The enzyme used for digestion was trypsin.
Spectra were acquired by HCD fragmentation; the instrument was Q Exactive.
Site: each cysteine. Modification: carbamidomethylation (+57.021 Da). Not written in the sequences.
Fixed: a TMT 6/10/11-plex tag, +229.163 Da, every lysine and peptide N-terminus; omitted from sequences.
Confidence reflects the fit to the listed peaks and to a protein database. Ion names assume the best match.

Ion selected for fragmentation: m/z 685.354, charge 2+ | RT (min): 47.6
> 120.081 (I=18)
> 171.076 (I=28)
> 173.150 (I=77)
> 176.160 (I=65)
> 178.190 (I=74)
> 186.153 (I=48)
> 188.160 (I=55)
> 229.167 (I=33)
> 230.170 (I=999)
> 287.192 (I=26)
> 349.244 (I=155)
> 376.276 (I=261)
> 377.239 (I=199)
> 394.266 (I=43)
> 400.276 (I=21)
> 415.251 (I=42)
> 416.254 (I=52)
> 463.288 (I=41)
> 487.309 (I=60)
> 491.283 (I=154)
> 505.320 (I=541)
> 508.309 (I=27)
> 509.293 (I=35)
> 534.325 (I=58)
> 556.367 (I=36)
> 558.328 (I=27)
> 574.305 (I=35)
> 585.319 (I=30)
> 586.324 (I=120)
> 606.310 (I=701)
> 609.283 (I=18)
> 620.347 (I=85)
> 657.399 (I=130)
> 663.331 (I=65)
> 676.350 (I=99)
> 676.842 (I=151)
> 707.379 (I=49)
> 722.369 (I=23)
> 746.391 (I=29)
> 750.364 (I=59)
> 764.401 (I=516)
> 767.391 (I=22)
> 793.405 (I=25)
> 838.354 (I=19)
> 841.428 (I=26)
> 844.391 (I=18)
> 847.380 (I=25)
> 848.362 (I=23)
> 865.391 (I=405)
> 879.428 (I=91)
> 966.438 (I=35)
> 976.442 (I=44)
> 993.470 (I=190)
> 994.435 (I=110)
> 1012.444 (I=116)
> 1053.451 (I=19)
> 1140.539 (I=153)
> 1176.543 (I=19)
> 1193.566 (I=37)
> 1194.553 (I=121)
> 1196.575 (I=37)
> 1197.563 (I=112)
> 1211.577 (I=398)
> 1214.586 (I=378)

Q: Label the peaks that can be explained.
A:
376.28  y1 +K
505.32  y2 +E
620.35  y3 +D
707.38  y4 +S
764.40  y5 +G
879.43  y6 +D
993.47  y7 +N
377.24  b1 +F
491.28  b2 +N
606.31  b3 +D
663.33  b4 +G
750.36  b5 +S
865.39  b6 +D
994.44  b7 +E
487.31  y2-H2O
746.39  y5-H2O
976.44  y7-NH3
847.38  b6-H2O
848.36  b6-NH3
349.24  a1
463.29  a2
722.37  a5
966.44  a7
676.35  p-H2O^2+
676.84  p-NH3^2+
120.08  imm. F
230.17  cleaved tag

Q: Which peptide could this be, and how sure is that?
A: FNDGSDEK (prob. 99%)

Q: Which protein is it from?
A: ATP synthase F(1) complex subunit alpha, mitochondrial (ATP5F1A, P25705), residues 232 to 239.

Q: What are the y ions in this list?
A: y1, y2, y3, y4, y5, y6 and y7.